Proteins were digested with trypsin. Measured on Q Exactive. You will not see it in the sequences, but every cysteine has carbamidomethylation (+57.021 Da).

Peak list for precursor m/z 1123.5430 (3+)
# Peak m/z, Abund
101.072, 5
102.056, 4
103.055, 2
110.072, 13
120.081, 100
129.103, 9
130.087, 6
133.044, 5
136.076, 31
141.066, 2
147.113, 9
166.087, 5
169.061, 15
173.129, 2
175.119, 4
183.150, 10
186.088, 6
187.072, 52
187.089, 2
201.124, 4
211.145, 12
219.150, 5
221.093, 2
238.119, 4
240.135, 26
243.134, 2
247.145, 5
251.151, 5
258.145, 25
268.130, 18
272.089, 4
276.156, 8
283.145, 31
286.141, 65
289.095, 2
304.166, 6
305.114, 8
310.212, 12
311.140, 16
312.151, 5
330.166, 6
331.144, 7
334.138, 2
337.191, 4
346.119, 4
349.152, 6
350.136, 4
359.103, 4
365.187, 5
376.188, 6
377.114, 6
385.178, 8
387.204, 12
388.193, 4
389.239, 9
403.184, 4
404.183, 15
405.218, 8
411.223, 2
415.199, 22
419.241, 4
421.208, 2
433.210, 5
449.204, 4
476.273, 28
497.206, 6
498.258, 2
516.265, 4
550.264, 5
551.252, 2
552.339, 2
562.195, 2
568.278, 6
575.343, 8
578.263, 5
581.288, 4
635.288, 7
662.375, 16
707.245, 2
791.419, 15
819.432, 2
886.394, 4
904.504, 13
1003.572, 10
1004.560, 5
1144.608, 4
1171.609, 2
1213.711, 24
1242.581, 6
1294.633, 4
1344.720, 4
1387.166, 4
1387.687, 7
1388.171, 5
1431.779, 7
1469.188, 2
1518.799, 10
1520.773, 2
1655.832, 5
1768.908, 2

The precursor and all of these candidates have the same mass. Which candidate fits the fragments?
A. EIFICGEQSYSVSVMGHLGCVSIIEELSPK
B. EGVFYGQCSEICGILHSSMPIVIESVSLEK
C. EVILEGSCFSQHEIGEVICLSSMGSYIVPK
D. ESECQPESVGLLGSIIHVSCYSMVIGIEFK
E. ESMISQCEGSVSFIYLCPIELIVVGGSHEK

B, sequence EGVFYGQCSEICGILHSSMPIVIESVSLEK. Count the b and y ions that match: 3 for A, 16 for B, 1 for C, 2 for D and 2 for E.

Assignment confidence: 0.99
Labelled peaks:
imm F 120.081
b3+ 286.141
b2+ 187.072
int(FY-CO) 283.145
imm Y 136.076
y4+ 476.273
a3+ 258.145
y11+ 1213.711
b4-H2O+ 415.199
b3-H2O+ 268.130
y6+ 662.375
int(FY) 311.140
y7+ 791.419
b2-H2O+ 169.061
y8+ 904.504
imm H 110.072
y7-H2O++ 387.204
int(PIV) 310.212
int(PI) 211.145
y14+ 1518.799
int(PI-CO) 183.150
y9+ 1003.572
y3+ 389.239
y1-H2O+ 129.103
y1+ 147.113
y2+ 276.156
a4+ 405.218
y5+ 575.343
int(ICG) 331.144
b6-H2O+ 635.288
y13+ 1431.779
int(SEI) 330.166
int(GVF) 304.166
int(YGQ) 349.152
y1-NH3+ 130.087
int(GQ) 186.088
int(CSE) 377.114
b5-H2O+ 578.263
imm Q 101.072
b4+ 433.210
imm C(cam) 133.044
int(VF-CO) 219.150
int(VF) 247.145
int(LH) 251.151
int(ESVS) 403.184
y23++ 1294.633
int(SL) 201.124
a1+ 102.056
int(GQC) 346.119
int(CSE-H2O) 359.103
int(PIVIE) 552.339
int(EI) 243.134
y15-H2O++ 819.432
int(SL-CO) 173.129
int(YG) 221.093
int(QC) 289.095